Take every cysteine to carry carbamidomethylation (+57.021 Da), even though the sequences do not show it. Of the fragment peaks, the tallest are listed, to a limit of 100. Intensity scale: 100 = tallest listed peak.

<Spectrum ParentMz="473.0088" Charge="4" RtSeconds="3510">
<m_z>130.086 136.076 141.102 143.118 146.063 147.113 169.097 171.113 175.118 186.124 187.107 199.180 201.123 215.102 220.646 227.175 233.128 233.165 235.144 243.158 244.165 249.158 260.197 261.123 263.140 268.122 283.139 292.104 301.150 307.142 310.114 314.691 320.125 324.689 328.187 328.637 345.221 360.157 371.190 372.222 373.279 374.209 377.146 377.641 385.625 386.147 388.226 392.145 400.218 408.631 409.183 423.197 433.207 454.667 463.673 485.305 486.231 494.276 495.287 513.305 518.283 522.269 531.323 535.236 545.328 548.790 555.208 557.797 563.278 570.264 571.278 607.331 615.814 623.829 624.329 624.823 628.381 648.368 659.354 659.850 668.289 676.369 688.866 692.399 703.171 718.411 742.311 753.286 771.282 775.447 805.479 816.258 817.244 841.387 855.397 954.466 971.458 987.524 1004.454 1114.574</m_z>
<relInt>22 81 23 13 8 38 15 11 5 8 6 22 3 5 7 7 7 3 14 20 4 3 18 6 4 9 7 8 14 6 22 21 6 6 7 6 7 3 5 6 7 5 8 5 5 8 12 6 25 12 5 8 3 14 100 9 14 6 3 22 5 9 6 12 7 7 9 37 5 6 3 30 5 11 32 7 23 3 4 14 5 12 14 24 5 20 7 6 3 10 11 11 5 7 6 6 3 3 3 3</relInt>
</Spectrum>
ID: GKDVLYVGDHIFGDILK 99%
Monoisotopic mass: 1888.0094 Da
Precursor error: -1.8 ppm
Bonds covered: 12 of 16
Organism: Psylliodes chrysocephalus
Measured neutral mass: 1888.006 Da
Order not fixed by the main ion series: G1-K2, G8-H10, G13-D14
Peaks accounted for: {"130.086": "y1-NH3", "136.076": "imm. Y", "147.113": "y1", "169.097": "b2-NH3", "186.124": "b2", "260.197": "y2", "283.139": "b3-H2O", "301.150": "b3", "310.114": "GDH internal", "320.125": "FGD internal", "328.187": "DVL internal", "372.222": "a4", "373.279": "y3", "388.226": "b7²⁺", "400.218": "b4", "409.183": "VGDH internal", "423.197": "GDHI internal", "433.207": "IFGD internal", "485.305": "a5", "495.287": "b5-H2O", "513.305": "b5", "545.328": "y5", "548.790": "y10-H2O²⁺", "557.797": "y10²⁺", "607.331": "y11²⁺", "648.368": "a6", "676.369": "b6", "688.866": "y12²⁺", "692.399": "y6", "775.447": "b7", "805.479": "y7", "1114.574": "y10"}

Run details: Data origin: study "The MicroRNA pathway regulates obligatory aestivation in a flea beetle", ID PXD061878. Source organism: Psylliodes chrysocephalus. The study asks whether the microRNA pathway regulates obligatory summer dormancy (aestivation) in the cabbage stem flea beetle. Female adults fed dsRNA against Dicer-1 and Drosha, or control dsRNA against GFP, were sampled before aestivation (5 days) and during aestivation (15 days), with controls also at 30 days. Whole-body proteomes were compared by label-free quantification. Recorded for this sample: material: whole body, adult females (pool of 4). Enzyme used for proteolysis: trypsin. Fragment spectra were generated by HCD and measured on Q Exactive.